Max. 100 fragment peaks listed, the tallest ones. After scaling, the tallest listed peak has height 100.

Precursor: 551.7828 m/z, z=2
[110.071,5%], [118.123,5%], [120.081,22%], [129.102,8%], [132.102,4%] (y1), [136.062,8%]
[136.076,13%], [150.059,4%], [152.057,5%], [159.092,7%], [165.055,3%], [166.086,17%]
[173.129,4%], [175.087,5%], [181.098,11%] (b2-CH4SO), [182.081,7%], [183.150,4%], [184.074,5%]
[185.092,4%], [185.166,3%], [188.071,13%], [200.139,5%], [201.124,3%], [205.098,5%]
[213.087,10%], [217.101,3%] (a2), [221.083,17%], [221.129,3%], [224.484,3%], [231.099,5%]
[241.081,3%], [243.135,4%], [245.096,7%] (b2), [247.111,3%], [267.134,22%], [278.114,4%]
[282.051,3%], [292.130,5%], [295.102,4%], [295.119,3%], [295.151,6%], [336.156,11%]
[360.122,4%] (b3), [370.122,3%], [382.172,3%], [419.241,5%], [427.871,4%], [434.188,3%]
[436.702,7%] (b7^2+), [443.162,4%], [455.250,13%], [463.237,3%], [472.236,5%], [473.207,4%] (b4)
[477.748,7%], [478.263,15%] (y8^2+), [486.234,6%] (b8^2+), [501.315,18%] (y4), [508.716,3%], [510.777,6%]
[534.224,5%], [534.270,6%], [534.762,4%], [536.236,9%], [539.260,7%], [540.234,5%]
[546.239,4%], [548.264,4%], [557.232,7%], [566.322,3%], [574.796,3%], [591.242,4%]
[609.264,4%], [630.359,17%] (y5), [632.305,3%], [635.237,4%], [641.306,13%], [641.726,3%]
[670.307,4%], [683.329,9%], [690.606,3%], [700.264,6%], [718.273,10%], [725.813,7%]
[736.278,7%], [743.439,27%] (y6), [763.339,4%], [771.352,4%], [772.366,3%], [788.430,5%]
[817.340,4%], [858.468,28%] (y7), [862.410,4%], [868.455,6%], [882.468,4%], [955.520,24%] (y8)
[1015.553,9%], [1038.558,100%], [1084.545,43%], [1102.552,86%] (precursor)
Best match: M[Oxidation]PDLENRVL
Confidence: 99%
Modified residues: oxidation on M1
Intensity explained: 29%
Protein: Antiviral innate immune response effector IFIT1 (IFIT1, P09914)
Protein positions: 32-40
Taxon: Homo sapiens
Residues whose order the peaks leave open: N6-R7

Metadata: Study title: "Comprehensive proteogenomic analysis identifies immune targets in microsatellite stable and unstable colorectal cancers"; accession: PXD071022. The sample was prepared from Homo sapiens. Sample details: material: primary tumor tissue (rectum); clinical group: rectum adenocarcinoma; extract: HLA class I peptides (W6/32 immunoprecipitation). Enzyme: none (no digestion step). Mass spectrometer used: Orbitrap Ascend.